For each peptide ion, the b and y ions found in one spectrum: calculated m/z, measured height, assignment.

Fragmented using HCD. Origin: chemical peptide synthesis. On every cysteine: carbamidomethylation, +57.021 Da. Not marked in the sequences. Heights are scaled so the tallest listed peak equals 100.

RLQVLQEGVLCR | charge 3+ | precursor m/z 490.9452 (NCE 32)
175.119	10	y1
199.629	3	b3^2
224.620	3	y3^2
249.163	3	b4^2
270.192	4	b2
274.155	1	y4^2
305.705	5	b5^2
335.150	18	y2
369.735	1	b6^2
398.251	37	b3
431.216	6	y7^2
434.256	3	b7^2
448.234	48	y3
497.319	100	b4
547.302	13	y4
604.324	66	y5
610.404	57	b5
733.366	47	y6
738.462	21	b6
861.425	20	y7
867.505	4	b7
924.526	10	b8
974.509	1	y8
1023.595	1	b9

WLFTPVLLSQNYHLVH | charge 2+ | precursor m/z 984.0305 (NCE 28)
156.077	67	y1
255.145	17	y2
300.171	61	b2
368.229	6	y3
447.239	33	b3
505.288	9	y4
548.287	28	b4
612.330	3	y10^2
710.391	59	y12^2
744.408	7	b6
760.915	33	y13^2
782.394	10	y6
834.449	25	y14^2
857.492	9	b7
890.991	6	y15^2
906.496	6	b15^2
910.453	16	y7
970.576	7	b8
997.485	39	y8
1110.569	32	y9
1223.653	26	y10
1322.722	9	y11
1419.774	100	y12
1520.822	16	y13
1667.890	13	y14
1811.984	3	b15

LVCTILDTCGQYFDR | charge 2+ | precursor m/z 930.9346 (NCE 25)
175.119	6	y1
213.160	9	b2
290.146	9	y2
373.190	22	b3
437.214	16	y3
474.238	23	b4
587.322	28	b5
600.278	21	y4
694.319	2	y11^2
700.406	16	b6
728.336	6	y5
785.358	26	y6
815.433	9	b7
824.858	39	y13^2
874.393	3	y14^2
916.481	6	b8
945.388	29	y7
1046.436	36	y8
1076.511	2	b9
1161.463	77	y9
1261.592	6	b11
1274.547	100	y10
1387.631	18	y11
1424.655	3	b12
1488.679	13	y12
1648.709	3	y13

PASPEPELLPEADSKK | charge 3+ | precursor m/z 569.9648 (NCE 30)
147.113	4	y1
169.097	5	b2
256.129	5	b3
362.240	5	y3
387.703	45	y7^2
444.245	5	y8^2
477.267	2	y4
482.225	18	b5
548.304	9	y5
613.835	7	y11^2
677.346	6	y6
678.356	3	y12^2
708.320	43	b7
726.883	3	y13^2
770.399	5	y14^2
774.399	100	y7
805.917	1	y15^2
821.404	34	b8
887.483	9	y8
934.488	6	b9
1000.567	3	y9
1226.663	2	y11

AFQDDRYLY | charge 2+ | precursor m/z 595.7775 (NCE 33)
182.081	67	y1
219.113	19	b2
295.165	12	y2
614.330	18	y4
729.357	48	y5
733.326	24	b6
844.384	70	y6
896.390	31	b7
972.442	100	y7
1009.474	17	b8

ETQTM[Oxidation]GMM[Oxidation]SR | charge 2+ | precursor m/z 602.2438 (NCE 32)
175.119	8	y1
231.098	5	b2
262.151	20	y2
359.156	4	b3
372.646	7	y6^2
409.186	24	y3
423.169	12	y7^2
460.204	3	b4
487.199	4	y8^2
540.227	15	y4
597.248	100	y5
744.284	42	y6
845.331	55	y7
973.390	12	y8

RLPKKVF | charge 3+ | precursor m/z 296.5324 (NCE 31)
166.086	38	y1
265.155	3	y2
270.192	100	b2
309.702	3	y5^2
312.221	20	b5^2
361.755	11	b6^2
367.245	5	b3
393.250	11	y3
495.340	48	b4
521.345	7	y4
623.435	11	b5

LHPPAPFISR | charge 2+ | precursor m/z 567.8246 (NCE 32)
175.119	2	y1
251.150	65	b2
310.182	5	y5^2
348.203	3	b3
394.227	10	y7^2
442.753	100	y8^2
511.283	3	y9^2
619.356	9	y5
690.393	4	y6
787.446	23	y7
884.499	99	y8

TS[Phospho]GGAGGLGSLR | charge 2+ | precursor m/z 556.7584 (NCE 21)
175.119	10	y1
269.053	22	b2
288.203	5	y2
326.075	2	b3
375.235	9	y3
383.096	11	b4
422.735	5	y10^2
432.257	56	y4
454.133	18	b5
506.235	6	y11^2
511.155	2	b6
545.341	17	y5
602.362	32	y6
659.383	100	y7
681.260	3	b8
730.421	23	y8
787.442	16	y9
844.464	38	y10
938.398	2	b11

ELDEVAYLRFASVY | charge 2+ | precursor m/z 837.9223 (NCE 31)
182.081	21	y1
243.134	17	b2
281.150	13	y2
358.161	21	b3
487.203	23	b4
545.282	4	b9^2
586.272	6	b5
742.388	28	y6
820.372	9	b7
855.472	28	y7
1018.536	47	y8
1089.573	100	y9
1188.641	32	y10
1307.663	13	b11
1317.684	9	y11
1394.695	11	b12
1432.711	17	y12

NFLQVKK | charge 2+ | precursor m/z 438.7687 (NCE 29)
147.113	18	y1
262.119	29	b2
275.208	19	y2
308.213	4	y5^2
374.276	16	y3
375.203	14	b3
381.747	23	y6^2
502.335	26	y4
503.261	3	b4
615.419	100	y5
762.487	21	y6